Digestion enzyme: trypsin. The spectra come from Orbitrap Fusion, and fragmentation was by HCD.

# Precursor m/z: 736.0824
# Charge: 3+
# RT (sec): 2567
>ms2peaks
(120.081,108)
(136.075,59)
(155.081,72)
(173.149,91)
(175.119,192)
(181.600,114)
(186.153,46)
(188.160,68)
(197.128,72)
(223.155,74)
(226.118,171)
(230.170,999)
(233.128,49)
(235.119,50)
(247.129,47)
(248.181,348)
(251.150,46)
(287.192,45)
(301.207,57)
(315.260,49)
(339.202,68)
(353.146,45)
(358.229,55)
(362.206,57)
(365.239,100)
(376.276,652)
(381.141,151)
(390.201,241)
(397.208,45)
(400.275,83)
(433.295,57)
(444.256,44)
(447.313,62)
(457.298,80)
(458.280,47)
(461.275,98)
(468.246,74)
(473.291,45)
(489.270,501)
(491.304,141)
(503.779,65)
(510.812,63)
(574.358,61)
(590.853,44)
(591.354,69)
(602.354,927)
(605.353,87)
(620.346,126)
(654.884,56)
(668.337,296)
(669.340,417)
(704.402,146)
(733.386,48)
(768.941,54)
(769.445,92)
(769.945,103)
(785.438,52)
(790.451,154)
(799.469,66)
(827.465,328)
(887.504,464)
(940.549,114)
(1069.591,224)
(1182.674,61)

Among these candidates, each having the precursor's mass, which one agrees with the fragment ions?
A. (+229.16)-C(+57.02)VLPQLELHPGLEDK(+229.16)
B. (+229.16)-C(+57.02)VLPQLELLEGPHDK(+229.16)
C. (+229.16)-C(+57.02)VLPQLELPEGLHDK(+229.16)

Answer: A ((+229.16)-C(+57.02)VLPQLELHPGLEDK(+229.16)).

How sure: 0.99
Peaks accounted for: internal PG 155.081; internal LH-28 223.155; internal PQ 226.118; cleaved tag 230.170; internal HP 235.119; internal LH 251.150; internal LPQ 339.202; a1 362.206; y1 376.276; b1 390.201; internal PGLE 397.208; y6^2 444.256; a2 461.275; internal PQLE 468.246; y2-18 473.291; b2 489.270; y2 491.304; y7-18^2 503.779; a3 574.358; b3 602.354; y3 620.346; b12-17^2 785.438; y5 790.451; a5 799.469; b5 827.465; y6 887.504; b6 940.549; b7 1069.591; b8 1182.674